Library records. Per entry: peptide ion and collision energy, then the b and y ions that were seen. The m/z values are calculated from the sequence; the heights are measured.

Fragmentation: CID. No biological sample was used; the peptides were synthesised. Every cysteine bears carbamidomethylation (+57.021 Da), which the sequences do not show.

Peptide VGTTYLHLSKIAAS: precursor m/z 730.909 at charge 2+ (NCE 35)
258.145; 10 "b3"
359.193; 10 "b4"
361.208; 30 "y4"
413.743; 30 "y8^2+"
443.245; 10 "b8^2+"
470.285; 30 "y9^2+"
486.761; 50 "b9^2+"
489.303; 70 "y5"
522.256; 40 "b5"
550.809; 130 "b10^2+"
551.816; 30 "y10^2+"
576.335; 140 "y6"
602.340; 70 "y11^2+"
607.351; 360 "b11^2+"
635.340; 60 "b6"
642.869; 520 "b12^2+"
652.864; 30 "y12^2+"
678.388; 1000 "b13^2+"
681.375; 160 "y13^2+"
689.419; 130 "y7"
772.399; 130 "b7"
826.478; 190 "y8"
885.483; 210 "b8"
939.562; 100 "y9"
972.515; 210 "b9"
1100.610; 110 "b10"
1102.625; 40 "y10"
1213.694; 90 "b11"
1284.731; 20 "b12"

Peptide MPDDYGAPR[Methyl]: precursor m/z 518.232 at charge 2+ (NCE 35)
189.135; 20 "y1"
229.101; 30 "b2"
286.187; 80 "y2"
344.127; 60 "b3"
357.224; 40 "y3"
414.246; 290 "y4"
452.712; 1000 "y8^2+"
459.154; 120 "b4"
577.309; 210 "y5"
622.218; 80 "b5"
679.239; 10 "b6"
692.336; 120 "y6"
750.276; 30 "b7"
807.363; 230 "y7"
904.416; 240 "y8"

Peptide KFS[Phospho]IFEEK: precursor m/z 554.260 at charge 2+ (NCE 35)
276.171; 1000 "b2"
276.637; 140 "y4^2+"
352.164; 20 "b5^2+"
405.198; 160 "y3"
416.678; 50 "y6^2+"
443.169; 40 "b3"
481.207; 30 "b7^2+"
490.212; 90 "y7^2+"
665.350; 400 "y5"
703.321; 50 "b5"
832.364; 830 "b6"
961.407; 160 "b7"
979.417; 200 "y7"

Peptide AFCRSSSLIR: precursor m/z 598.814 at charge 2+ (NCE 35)
175.119; 273 "y1"
219.113; 45 "b2"
288.203; 68 "y2"
379.143; 68 "b3"
398.674; 23 "b7^2+"
401.287; 91 "y3"
409.746; 114 "y7^2+"
455.216; 45 "b8^2+"
488.319; 114 "y4"
489.761; 227 "y8^2+"
511.758; 114 "b9^2+"
535.245; 386 "b4"
563.295; 227 "y9^2+"
575.351; 318 "y5"
622.277; 68 "b5"
662.383; 636 "y6"
709.309; 68 "b6"
796.341; 114 "b7"
818.484; 23 "y7"
909.425; 591 "b8"
1022.509; 1000 "b9"

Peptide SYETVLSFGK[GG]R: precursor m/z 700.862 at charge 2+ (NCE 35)
251.103; 50 "b2"
380.145; 50 "b3"
417.257; 70 "y2"
460.769; 10 "y7^2+"
474.278; 340 "y3"
481.193; 70 "b4"
511.293; 30 "y8^2+"
575.814; 130 "y9^2+"
580.261; 110 "b5"
621.347; 370 "y4"
657.346; 70 "y10^2+"
708.379; 720 "y5"
780.377; 40 "b7"
821.463; 1000 "y6"
920.531; 160 "y7"
927.446; 20 "b8"
984.467; 10 "b9"
1021.579; 150 "y8"
1150.621; 40 "y9"
1226.605; 50 "b10"

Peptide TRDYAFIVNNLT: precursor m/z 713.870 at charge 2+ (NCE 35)
347.193; 10 "y3"
461.235; 40 "y4"
483.756; 10 "b8^2+"
536.246; 20 "b4"
540.777; 20 "b9^2+"
560.304; 70 "y5"
597.799; 140 "b10^2+"
607.283; 40 "b5"
654.341; 1000 "b11^2+"
663.346; 30 "y11^2+"
673.388; 60 "y6"
754.352; 80 "b6"
820.456; 30 "y7"
867.436; 180 "b7"
966.504; 170 "b8"
1080.547; 30 "b9"
1194.590; 40 "b10"

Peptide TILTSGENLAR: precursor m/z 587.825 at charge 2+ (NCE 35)
175.119; 90 "y1"
215.139; 500 "b2"
246.156; 140 "y2"
301.666; 10 "y5^2+"
328.223; 280 "b3"
330.177; 40 "y6^2+"
359.240; 160 "y3"
373.693; 140 "y7^2+"
424.217; 20 "y8^2+"
429.271; 260 "b4"
473.283; 240 "y4"
480.759; 860 "y9^2+"
516.303; 110 "b5"
537.301; 80 "y10^2+"
573.324; 200 "b6"
602.326; 110 "y5"
659.347; 490 "y6"
702.367; 50 "b7"
746.379; 660 "y7"
816.410; 630 "b8"
847.427; 850 "y8"
929.494; 80 "b9"
960.511; 1000 "y9"
1000.531; 100 "b10"

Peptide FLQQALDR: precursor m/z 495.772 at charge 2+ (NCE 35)
175.119; 60 "y1"
261.160; 280 "b2"
290.146; 230 "y2"
365.696; 510 "y6^2+"
389.218; 190 "b3"
403.230; 270 "y3"
422.238; 80 "y7^2+"
474.267; 350 "y4"
517.277; 80 "b4"
588.314; 130 "b5"
602.326; 600 "y5"
701.398; 90 "b6"
730.384; 1000 "y6"
816.425; 60 "b7"
843.468; 50 "y7"

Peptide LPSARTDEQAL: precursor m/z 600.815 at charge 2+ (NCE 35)
203.139; 87 "y2"
211.144; 43 "b2"
331.198; 33 "y3"
369.213; 33 "b4"
371.198; 76 "b7^2+"
435.719; 22 "b8^2+"
452.230; 65 "y8^2+"
460.240; 54 "y4"
495.746; 33 "y9^2+"
499.749; 370 "b9^2+"
525.314; 87 "b5"
535.267; 1000 "b10^2+"
544.273; 826 "y10^2+"
575.267; 33 "y5"
626.362; 43 "b6"
676.315; 33 "y6"
741.389; 141 "b7"
832.416; 54 "y7"
870.432; 163 "b8"
903.453; 33 "y8"
990.485; 207 "y9"
998.490; 272 "b9"
1069.527; 65 "b10"
1087.538; 43 "y10"

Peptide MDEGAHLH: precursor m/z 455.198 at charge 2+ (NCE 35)
156.077; 200 "y1"
247.075; 710 "b2"
267.643; 20 "y5^2+"
269.161; 150 "y2"
332.164; 340 "y6^2+"
376.117; 280 "b3"
377.663; 10 "b7^2+"
389.678; 430 "y7^2+"
406.220; 320 "y3"
433.139; 60 "b4"
477.257; 150 "y4"
504.176; 60 "b5"
534.278; 850 "y5"
641.235; 110 "b6"
663.321; 1000 "y6"
754.319; 270 "b7"
778.348; 820 "y7"

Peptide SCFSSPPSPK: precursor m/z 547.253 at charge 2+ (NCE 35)
244.166; 80 "y2"
248.070; 320 "b2"
331.198; 20 "y3"
395.138; 160 "b3"
423.721; 10 "y8^2+"
428.250; 30 "y4"
482.170; 80 "b4"
503.737; 50 "y9^2+"
525.303; 480 "y5"
569.202; 80 "b5"
612.335; 190 "y6"
699.367; 450 "y7"
763.308; 20 "b7"
846.436; 1000 "y8"
850.340; 130 "b8"

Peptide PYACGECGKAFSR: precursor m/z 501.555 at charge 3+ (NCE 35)
261.123; 140 "b2"
262.151; 40 "y2"
332.160; 60 "b3"
333.190; 20 "y6^2+"
409.219; 50 "y3"
413.205; 150 "y7^2+"
477.727; 20 "y8^2+"
480.257; 120 "y4"
492.191; 60 "b4"
506.237; 40 "y9^2+"
547.723; 10 "b10^2+"
549.213; 10 "b5"
586.253; 230 "y10^2+"
608.352; 20 "y5"
621.771; 1000 "y11^2+"
665.373; 40 "y6"
678.255; 50 "b6"
703.303; 680 "y12^2+"
825.404; 30 "y7"
1011.468; 20 "y9"